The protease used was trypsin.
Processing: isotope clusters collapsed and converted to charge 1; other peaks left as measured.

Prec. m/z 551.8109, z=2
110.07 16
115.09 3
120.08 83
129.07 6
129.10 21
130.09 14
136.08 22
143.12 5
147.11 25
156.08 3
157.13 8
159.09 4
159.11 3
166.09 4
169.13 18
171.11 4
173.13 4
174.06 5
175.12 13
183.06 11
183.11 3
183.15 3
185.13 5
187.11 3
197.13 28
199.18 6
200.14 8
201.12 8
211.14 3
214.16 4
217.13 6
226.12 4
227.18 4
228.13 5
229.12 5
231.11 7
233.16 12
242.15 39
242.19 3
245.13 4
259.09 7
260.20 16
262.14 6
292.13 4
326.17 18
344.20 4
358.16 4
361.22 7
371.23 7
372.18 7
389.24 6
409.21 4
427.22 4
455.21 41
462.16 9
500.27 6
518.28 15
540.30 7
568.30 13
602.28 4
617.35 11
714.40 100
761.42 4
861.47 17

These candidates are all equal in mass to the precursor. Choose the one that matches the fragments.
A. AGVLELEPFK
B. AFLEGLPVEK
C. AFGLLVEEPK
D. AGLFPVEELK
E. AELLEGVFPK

Answer: D

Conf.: firm, 99%
Ions assigned: 147.11 is y1; 260.20 is y2; 389.24 is y3; 518.28 is y4; 617.35 is y5; 714.40 is y6; 861.47 is y7; 129.07 is b2; 242.15 is b3; 129.10 is y1-H2O; 130.09 is y1-NH3; 242.19 is y2-H2O; 371.23 is y3-H2O; 500.27 is y4-H2O; 214.16 is a3; 143.12 is GL-CO internal; 169.13 is PV-CO internal; 171.11 is GL internal; 197.13 is PV internal; 201.12 is VE-CO internal; 217.13 is FP-CO internal; 229.12 is VE internal; 245.13 is FP internal; 259.09 is EE internal; 326.17 is PVE internal; 344.20 is FPV internal; 358.16 is VEE internal; 372.18 is EEL internal; 455.21 is PVEE internal; 568.30 is PVEEL internal; 120.08 is Imm-F